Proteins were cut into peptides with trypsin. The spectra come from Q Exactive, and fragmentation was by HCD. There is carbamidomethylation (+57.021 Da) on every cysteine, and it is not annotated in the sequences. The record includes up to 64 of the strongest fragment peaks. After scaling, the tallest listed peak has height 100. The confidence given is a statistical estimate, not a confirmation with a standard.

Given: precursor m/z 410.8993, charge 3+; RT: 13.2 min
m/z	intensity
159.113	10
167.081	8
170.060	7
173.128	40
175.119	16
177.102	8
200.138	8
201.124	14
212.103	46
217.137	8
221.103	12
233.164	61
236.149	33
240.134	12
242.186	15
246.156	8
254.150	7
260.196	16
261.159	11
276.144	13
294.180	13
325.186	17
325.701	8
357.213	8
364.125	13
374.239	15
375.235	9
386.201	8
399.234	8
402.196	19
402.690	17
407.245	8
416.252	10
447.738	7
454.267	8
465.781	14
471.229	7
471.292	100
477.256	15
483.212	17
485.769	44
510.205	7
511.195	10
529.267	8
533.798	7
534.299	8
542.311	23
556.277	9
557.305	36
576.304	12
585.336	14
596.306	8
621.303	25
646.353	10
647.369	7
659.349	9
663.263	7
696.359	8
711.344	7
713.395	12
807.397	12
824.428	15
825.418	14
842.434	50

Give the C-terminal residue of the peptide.
It is lysine (K).

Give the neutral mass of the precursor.
Result 1229.676 Da; calc: (m/z − 1.00728) × 3.

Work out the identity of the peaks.
y2 +IK	260.196
y3 +N	374.239
y4 +P	471.292
y4++	236.149
y5 +N	585.336
y6 +Q	713.395
y7 +E	842.434
y8++ +K	485.769
y9++ +L	542.311
b2 +FL	261.159
b5 +KEQ	646.353
y2-H2O	242.186
y3-NH3	357.213
y4-NH3	454.267
y6-NH3	696.359
y7-H2O	824.428
y7-NH3	825.418
y8-NH3++	477.256
y9-NH3++	533.798
a2	233.164
internal NP	212.103
internal PNI	325.186
internal KEQ	386.201
y9-NH3++ 13C	534.299

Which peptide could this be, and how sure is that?
FLKEQNPNIK [99%]

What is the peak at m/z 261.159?
m/z 261.159 is assigned as b2, that is, the first 2 residues (FL), charge 1+.

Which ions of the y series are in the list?
y2, y3, y4, y5, y6, y7, y8 and y9.

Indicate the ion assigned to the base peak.
The ion y4 accounts for m/z 471.292: the last 4 residues (PNIK), charge 1+.

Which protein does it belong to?
Cysteine synthase (LOC104219371, A0A1U7W303, Nicotiana sylvestris), residues 257 to 266 (shared; other genes: 2).